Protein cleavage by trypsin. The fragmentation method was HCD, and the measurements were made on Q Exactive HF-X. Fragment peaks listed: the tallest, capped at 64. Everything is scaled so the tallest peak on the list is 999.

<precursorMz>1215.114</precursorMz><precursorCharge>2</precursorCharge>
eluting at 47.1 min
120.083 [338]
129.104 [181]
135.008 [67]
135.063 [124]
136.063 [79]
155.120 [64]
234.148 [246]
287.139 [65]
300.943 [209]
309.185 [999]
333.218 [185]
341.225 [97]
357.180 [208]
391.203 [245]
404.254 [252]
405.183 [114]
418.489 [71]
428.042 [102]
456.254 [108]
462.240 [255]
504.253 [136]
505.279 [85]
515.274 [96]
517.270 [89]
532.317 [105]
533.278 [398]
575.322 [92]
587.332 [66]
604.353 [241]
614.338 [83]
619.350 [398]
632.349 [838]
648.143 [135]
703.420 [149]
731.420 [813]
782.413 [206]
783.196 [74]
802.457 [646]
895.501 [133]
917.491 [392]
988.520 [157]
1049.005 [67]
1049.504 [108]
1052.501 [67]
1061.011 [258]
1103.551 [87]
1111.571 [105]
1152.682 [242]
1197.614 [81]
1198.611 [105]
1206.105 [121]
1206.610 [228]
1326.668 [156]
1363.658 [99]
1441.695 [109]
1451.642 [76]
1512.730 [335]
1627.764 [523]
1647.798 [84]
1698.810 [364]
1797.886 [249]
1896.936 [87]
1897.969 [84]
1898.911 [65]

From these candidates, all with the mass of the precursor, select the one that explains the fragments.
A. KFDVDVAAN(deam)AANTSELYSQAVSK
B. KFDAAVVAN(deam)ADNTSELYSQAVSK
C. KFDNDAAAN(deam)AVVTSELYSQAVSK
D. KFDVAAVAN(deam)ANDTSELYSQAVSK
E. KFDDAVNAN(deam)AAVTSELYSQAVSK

Select B (KFDAAVVAN(deam)ADNTSELYSQAVSK). Matched b and y ions by option: 13 for A, 26 for B, 11 for C, 21 for D and 11 for E.

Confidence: 0.99
Explained peaks: 120.083 immonium F; 129.104 y1-H2O; 234.148 y2; 287.139 int SQA; 333.218 y3; 341.225 int AAVV; 357.180 int DAAV; 391.203 b3; 404.254 y4; 405.183 int FDAA; 462.240 b4; 515.274 b5-H2O; 532.317 y5; 533.278 b5; 604.353 a6; 614.338 b6-H2O; 619.350 y6; 632.349 b6; 703.420 a7; 731.420 b7; 782.413 y7; 802.457 b8; 895.501 y8; 917.491 b9; 988.520 b10; 1049.005 b20(2+); 1049.504 b20(2+) 13C; 1103.551 b11; 1111.571 y10; 1206.105 precursor-H2O(2+); 1206.610 precursor-NH3(2+); 1326.668 y12; 1441.695 y13; 1512.730 y14; 1627.764 y15; 1647.798 b16; 1698.810 y16; 1797.886 y17; 1896.936 y18